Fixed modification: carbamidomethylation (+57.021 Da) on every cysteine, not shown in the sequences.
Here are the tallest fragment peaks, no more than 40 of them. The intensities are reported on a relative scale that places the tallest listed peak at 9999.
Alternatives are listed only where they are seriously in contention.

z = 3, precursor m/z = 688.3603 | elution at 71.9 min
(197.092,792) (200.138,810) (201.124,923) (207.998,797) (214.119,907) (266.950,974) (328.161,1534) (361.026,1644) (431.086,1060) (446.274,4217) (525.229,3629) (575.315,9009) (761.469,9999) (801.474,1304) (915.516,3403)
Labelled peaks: b_2-NH3 (197.092), internal TV (201.124), b_2 (214.119), b_3 (328.161), y_4 (446.274), y_5 (575.315), y_7 (801.474), y_8 (915.516)
Suggested sequence: VNNFWETSGLNILETVAR, probability 0.90
Formula: C92H143N25O29; Calculated mass: 2062.0484 Da; Precursor mass error: +5.2 ppm; Bonds covered: 6 of 17; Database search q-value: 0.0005

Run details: The proteins underwent trypsin digestion. The mass spectrometer used was Q Exactive HF, with HCD as the fragmentation method.